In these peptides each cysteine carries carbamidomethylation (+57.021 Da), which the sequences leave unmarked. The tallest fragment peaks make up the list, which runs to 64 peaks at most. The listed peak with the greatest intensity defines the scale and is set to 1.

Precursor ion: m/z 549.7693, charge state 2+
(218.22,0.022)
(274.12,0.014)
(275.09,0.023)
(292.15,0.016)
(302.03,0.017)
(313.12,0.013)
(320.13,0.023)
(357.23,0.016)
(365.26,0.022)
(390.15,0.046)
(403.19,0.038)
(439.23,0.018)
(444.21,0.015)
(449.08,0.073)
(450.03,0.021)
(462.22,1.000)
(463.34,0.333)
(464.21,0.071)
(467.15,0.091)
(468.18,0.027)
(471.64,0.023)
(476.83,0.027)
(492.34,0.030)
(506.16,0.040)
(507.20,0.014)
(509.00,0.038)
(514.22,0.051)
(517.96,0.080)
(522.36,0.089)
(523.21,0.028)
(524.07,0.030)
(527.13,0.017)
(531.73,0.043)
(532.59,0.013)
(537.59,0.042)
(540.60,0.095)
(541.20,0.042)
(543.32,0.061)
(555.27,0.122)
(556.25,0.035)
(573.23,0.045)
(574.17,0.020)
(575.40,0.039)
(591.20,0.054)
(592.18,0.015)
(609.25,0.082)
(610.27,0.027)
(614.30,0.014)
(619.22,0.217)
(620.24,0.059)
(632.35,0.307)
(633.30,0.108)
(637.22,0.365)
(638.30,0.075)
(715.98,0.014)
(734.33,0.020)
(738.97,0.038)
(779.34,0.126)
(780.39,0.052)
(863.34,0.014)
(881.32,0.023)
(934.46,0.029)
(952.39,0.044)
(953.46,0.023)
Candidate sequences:
1) N(deam)GFM(ox)GIPFAK, 0.98
Elemental formula: C51H75N11O14S
Precursor mass error: +2.3 ppm
Intensity explained: 73%
Bond coverage: 8 of 9
Species: Eubacterium limosum
Residues whose order the peaks leave open: G2-F3
Marked peaks: 218.22 y2, 302.03 b3-H2O, 320.13 b3, 365.26 y3, 390.15 y7^2, 449.08 b4-H2O, 462.22 y4, 463.34 y4 M+1, 467.15 b4, 468.18 b4 M+1, 492.34 y9^2, 506.16 b5-H2O, 524.07 b5, 540.60 precursor-H2O^2, 575.40 y5, 609.25 a6, 619.22 b6-H2O, 632.35 y6, 633.30 y6 M+1, 637.22 b6, 638.30 b6 M+1, 734.33 b7, 779.34 y7, 780.39 y7 M+1, 863.34 b8-H2O, 881.32 b8, 934.46 b9-H2O, 952.39 b9, 953.46 b9 M+1

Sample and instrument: Derived from Eubacterium limosum. Experimental condition: strain: ATCC 8486; genome: CP019962.1; material: cells; treatment: gamma-butyrobetaine as growth substrate; dose: 50 mM; medium: defined anaerobic low salt medium. Proteolysis: trypsin. MS used: Orbitrap Fusion. Expect fragment mass errors of up to 0.5 m/z.